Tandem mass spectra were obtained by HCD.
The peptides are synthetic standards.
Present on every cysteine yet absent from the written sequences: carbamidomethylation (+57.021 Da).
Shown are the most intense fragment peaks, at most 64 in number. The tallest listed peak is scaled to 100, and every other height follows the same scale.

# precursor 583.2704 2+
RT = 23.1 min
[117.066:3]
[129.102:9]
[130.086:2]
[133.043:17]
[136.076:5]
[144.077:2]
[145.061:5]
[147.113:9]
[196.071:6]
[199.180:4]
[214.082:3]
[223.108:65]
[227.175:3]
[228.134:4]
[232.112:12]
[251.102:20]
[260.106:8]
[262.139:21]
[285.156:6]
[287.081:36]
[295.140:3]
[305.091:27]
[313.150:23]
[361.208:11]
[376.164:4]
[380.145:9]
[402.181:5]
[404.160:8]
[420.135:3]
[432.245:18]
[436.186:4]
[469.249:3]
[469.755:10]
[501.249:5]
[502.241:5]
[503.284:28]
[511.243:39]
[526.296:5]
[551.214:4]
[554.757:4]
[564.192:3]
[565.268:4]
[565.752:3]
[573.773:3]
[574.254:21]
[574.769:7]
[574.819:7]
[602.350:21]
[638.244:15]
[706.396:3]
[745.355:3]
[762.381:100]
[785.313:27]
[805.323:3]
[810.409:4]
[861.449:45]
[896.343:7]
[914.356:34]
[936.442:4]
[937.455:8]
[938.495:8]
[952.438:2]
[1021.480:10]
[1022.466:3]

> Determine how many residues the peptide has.
11 amino acid residues.

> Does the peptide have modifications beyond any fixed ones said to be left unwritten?
The answer is no.

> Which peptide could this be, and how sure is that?
GSCVCVAAVDK (0.99)

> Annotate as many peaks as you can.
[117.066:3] a2
[129.102:9] y1-H2O
[130.086:2] y1-NH3
[133.043:17] Imm-C(cam)
[136.076:5] unassigned
[144.077:2] unassigned
[145.061:5] b2
[147.113:9] y1
[196.071:6] unassigned
[199.180:4] unassigned
[214.082:3] unassigned
[223.108:65] unassigned
[227.175:3] unassigned
[228.134:4] unassigned
[232.112:12] internal CV-CO
[251.102:20] unassigned
[260.106:8] internal CV
[262.139:21] y2
[285.156:6] unassigned
[287.081:36] b3-H2O
[295.140:3] unassigned
[305.091:27] b3
[313.150:23] unassigned
[361.208:11] y3
[376.164:4] a4
[380.145:9] unassigned
[402.181:5] internal CVAA
[404.160:8] b4
[420.135:3] internal CVC
[432.245:18] y4
[436.186:4] unassigned
[469.249:3] unassigned
[469.755:10] unassigned
[501.249:5] unassigned
[502.241:5] y9-H2O²⁺
[503.284:28] y5
[511.243:39] y9²⁺
[526.296:5] unassigned
[551.214:4] unassigned
[554.757:4] y10²⁺
[564.192:3] b5
[565.268:4] unassigned
[565.752:3] unassigned
[573.773:3] unassigned
[574.254:21] unassigned
[574.769:7] unassigned
[574.819:7] unassigned
[602.350:21] y6
[638.244:15] unassigned
[706.396:3] unassigned
[745.355:3] y7-NH3
[762.381:100] y7
[785.313:27] unassigned
[805.323:3] unassigned
[810.409:4] unassigned
[861.449:45] y8
[896.343:7] unassigned
[914.356:34] unassigned
[936.442:4] unassigned
[937.455:8] unassigned
[938.495:8] unassigned
[952.438:2] unassigned
[1021.480:10] y9
[1022.466:3] unassigned